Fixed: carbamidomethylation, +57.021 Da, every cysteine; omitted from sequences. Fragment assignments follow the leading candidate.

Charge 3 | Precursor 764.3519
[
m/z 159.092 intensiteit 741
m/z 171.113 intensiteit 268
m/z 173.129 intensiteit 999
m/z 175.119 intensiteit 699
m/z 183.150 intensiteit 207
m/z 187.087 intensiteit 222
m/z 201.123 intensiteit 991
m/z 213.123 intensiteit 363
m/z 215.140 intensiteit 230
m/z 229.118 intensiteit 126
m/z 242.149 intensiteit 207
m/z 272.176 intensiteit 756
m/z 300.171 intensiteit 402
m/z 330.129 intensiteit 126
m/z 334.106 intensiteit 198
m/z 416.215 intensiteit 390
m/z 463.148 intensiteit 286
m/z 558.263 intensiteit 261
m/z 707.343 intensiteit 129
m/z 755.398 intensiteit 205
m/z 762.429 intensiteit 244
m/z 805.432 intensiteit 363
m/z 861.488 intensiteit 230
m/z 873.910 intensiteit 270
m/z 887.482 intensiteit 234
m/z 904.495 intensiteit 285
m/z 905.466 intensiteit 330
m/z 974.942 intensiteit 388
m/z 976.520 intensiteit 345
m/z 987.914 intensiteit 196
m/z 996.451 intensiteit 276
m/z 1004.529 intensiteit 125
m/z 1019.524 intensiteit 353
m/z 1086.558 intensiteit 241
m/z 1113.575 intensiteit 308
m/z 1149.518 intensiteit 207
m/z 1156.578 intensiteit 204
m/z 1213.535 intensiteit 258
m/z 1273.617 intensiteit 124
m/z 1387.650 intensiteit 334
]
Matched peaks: no ion series assigned
Plausible peptides: unidentified
Measured neutral mass: 2290.034 Da

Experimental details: The sample comes from Dreissena polymorpha. Protease: trypsin. Note that the instrument was Q Exactive.